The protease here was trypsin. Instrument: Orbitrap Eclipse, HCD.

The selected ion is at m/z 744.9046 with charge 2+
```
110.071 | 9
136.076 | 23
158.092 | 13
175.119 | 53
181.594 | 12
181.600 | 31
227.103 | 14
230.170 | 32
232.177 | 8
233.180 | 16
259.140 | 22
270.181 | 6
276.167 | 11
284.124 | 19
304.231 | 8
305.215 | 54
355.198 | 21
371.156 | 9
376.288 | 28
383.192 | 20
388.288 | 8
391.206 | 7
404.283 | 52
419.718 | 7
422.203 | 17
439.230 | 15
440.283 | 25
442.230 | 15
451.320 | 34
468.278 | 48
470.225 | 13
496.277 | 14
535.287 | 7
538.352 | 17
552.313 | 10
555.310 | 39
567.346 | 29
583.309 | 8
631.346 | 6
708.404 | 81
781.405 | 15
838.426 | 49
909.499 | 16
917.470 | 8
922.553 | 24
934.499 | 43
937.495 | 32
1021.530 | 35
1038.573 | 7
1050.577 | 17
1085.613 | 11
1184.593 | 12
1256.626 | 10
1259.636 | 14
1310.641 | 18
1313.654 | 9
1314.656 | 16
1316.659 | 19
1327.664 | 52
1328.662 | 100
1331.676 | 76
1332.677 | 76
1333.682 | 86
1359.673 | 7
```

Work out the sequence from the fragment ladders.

Taking the precursor at m/z 744.9046 with its charge of 2+, we get a neutral mass of 1487.795 Da.

The y series is read from the C-terminus and starts from water plus a proton (19.018):
y1 175.119: +156.101 = R
y2 276.167: +101.048 = T
y3 439.230: +163.063 = Y
y4 552.313: +113.083 = L/I
y? 708.404: +156.091 = a gap that fits R, or G + V (order open)
y? 934.499: +226.095 = a gap that fits E + P (order open)
y? 1021.530: +87.031 = S
The last y ion falls 467.27 short of MH+, which corresponds to Y with the terminal +304.21

Beginning at a proton (1.007), read the b ions from the N-terminus:
b1 468.278: +467.271 = Y with the terminal +304.21
b2 555.310: +87.032 = S
b4 781.405: +226.095 = a gap that fits E + P (order open)
b5 838.426: +57.021 = G
b6 937.495: +99.069 = V
b7 1050.577: +113.082 = L/I
Last b -> MH+ - H2O (whole peptide): 420.21 = a stretch of undetermined residues

Together the steps give (+304.21)-YS<gap 226.095>GVLYTR, with each open stretch written as its mass. Any L could be I.

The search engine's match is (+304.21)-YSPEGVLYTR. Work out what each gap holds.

- PE: calculated 226.095, observed 226.095
Calculated mass 1487.794 Da; observed 1487.795 Da.

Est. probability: 99%
What each peak is:
- y1, 175.119
- y2, 276.167
- y3, 439.230
- y4, 552.313
- y6, 708.404
- y8, 934.499
- y9, 1021.530
- b1, 468.278
- b2, 555.310
- b4, 781.405
- b5, 838.426
- b6, 937.495
- b7, 1050.577
- y1-NH3, 158.092
- y2-NH3, 259.140
- y3-NH3, 422.203
- y4-NH3, 535.287
- y8-NH3, 917.470
- a1, 440.283
- a6, 909.499
- int(GVL), 270.181
- int(PEG), 284.124
- int(SPEG), 371.156
- int(PEGV), 383.192
- int(PEGVL), 496.277
- Y immonium, 136.076
- tag ion, 305.215